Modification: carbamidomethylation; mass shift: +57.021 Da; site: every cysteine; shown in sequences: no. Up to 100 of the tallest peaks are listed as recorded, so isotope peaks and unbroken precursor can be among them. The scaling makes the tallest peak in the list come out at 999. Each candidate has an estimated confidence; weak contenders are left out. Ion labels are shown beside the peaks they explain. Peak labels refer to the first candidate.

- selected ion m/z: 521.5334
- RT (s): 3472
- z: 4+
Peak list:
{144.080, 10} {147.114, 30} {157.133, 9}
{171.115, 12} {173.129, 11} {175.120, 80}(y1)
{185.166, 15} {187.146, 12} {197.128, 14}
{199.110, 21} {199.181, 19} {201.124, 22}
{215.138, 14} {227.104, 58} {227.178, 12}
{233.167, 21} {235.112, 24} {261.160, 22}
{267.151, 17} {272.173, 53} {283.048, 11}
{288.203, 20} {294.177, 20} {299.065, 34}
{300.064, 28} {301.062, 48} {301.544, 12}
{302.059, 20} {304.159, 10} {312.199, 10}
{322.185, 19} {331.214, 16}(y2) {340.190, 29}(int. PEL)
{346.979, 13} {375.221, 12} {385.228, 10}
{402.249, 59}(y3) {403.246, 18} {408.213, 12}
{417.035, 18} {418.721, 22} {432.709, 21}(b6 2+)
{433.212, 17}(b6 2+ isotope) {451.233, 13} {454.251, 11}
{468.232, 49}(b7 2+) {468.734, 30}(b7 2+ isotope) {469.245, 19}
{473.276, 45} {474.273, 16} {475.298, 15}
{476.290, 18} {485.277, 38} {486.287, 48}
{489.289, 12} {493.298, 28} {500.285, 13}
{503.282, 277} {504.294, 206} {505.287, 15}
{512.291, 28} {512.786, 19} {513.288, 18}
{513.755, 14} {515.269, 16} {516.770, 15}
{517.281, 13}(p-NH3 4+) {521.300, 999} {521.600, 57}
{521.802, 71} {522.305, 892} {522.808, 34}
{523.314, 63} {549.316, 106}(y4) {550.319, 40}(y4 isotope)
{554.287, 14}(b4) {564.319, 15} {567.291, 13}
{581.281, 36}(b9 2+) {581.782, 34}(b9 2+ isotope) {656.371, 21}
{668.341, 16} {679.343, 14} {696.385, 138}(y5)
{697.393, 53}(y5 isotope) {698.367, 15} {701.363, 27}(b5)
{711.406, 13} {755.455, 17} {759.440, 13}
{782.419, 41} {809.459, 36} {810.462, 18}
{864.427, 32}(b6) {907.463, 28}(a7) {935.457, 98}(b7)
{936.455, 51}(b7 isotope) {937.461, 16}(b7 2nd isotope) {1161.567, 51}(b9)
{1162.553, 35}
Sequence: RHPYFYAPELLFFAK[+27.9949]R - probable
Mods: formylation on K15
Formula: C103H143N25O22
Theoretical neutral mass: 2082.0840 Da
Matched intensity: 21%
From protein: Albumin (ALB, P02768)
Order taken from the database: R1-Y4, P8-E9

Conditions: The sample was sourced from Homo sapiens. Conditions of this sample: material: kidney biopsy, formalin-fixed paraffin-embedded; clinical group: focal segmental glomerulosclerosis (children). Peptides were produced with trypsin as the protease. Precursors were fragmented using HCD; instrument: Q Exactive HF.